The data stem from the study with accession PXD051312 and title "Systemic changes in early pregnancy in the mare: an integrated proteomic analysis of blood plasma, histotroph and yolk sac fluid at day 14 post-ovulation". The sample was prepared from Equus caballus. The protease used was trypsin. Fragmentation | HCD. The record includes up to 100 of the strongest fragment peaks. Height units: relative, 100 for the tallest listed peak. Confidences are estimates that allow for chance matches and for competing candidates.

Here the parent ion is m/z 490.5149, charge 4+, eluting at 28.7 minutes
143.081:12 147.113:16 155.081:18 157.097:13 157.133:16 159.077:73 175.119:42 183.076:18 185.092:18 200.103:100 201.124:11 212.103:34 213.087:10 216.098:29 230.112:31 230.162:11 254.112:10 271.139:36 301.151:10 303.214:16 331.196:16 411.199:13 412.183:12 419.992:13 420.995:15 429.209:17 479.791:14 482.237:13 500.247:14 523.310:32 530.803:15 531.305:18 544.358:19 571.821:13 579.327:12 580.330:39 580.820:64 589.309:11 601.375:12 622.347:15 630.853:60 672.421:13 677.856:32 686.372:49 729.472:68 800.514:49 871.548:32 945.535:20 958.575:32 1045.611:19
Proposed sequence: SAAQAAAQTNSSAAGKQLRK
Certainty: near certain
Competing matches: none
Mods: none
Backbone bonds with an ion: 14 of 19
Source protein: SERPINE1 mRNA binding protein 1 (SERBP1, A0A9L0T4W1)
Protein positions: 53-72
Protein's organism: Equus caballus
Ions assigned: 200.103 internal-AQ; 159.077 b2+; 729.472 y6+; 630.853 y12++; 800.514 y7+; 686.372 y13-NH3++; 580.330 y11++; 271.139 internal-AAQ; 212.103 b3-H2O+; 871.548 y8+; 958.575 y9+; 523.310 y10++; 230.112 b3+; 216.098 internal-TN; 1045.611 y10+; 544.358 y4+; 429.209 b5+; 147.113 y1+; 303.214 y2+; 622.347 y12-NH3++; 479.791 y9++; 500.247 b6+; 571.821 y11-NH3++; 411.199 b5-H2O+; 482.237 b6-H2O+; 412.183 b5-NH3+; 143.081 internal-AA; 301.151 internal-AQT